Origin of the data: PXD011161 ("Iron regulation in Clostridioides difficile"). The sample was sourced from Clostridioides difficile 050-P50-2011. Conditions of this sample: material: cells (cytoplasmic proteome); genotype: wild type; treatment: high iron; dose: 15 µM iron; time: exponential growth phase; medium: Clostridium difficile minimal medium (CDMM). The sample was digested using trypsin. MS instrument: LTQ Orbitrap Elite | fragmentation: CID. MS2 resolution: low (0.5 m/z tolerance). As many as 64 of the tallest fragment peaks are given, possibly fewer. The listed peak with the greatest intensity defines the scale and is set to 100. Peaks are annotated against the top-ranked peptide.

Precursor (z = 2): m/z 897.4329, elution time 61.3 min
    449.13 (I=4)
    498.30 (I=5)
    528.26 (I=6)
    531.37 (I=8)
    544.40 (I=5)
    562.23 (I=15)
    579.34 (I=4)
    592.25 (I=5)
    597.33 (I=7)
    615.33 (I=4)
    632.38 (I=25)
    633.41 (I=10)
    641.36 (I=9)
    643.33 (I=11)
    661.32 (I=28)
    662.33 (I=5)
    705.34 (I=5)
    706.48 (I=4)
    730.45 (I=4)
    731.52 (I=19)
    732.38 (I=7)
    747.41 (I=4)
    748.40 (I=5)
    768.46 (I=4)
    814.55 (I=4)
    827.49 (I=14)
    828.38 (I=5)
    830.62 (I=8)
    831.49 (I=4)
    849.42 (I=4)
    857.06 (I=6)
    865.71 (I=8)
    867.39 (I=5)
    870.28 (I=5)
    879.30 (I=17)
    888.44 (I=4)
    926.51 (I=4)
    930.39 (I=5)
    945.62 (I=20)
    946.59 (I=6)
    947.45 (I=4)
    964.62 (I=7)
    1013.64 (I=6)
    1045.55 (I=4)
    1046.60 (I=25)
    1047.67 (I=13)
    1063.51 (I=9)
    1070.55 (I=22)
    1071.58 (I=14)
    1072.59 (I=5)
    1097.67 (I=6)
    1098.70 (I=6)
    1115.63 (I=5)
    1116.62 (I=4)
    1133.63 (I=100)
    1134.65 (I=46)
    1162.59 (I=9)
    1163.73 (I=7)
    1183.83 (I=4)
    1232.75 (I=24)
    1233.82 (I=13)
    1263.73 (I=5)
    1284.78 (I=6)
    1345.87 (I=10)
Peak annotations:
mz,ion
449.13,b4
531.37,y5
544.40,b5-18
562.23,b5
615.33,y6-17
632.38,y6
633.41,y6 iso1
643.33,b6-18
661.32,b6
662.33,b6 iso1
730.45,b7-18
731.52,y7
732.38,y7 iso1
748.40,b7
830.62,y8
849.42,b8
888.44,precursor-18(2+)
945.62,y9
946.59,y9 iso1
1045.55,b10-18
1046.60,y10
1047.67,y10 iso1
1063.51,b10
1115.63,y11-18
1133.63,y11
1134.65,y11 iso1
1162.59,b11
1163.73,b11 iso1
1232.75,y12
1233.82,y12 iso1
1263.73,b12
1345.87,y13
Candidates, best first:
#1 N[Deamidated]GEM[Oxidation]LVSTDVVTGDLAR 98%
PTMs: deamidation on N1 and oxidation on M4
Formula: C73H124N20O30S
Explained intensity: 68%
Residues whose order the peaks leave open: N1-M4, G13-R17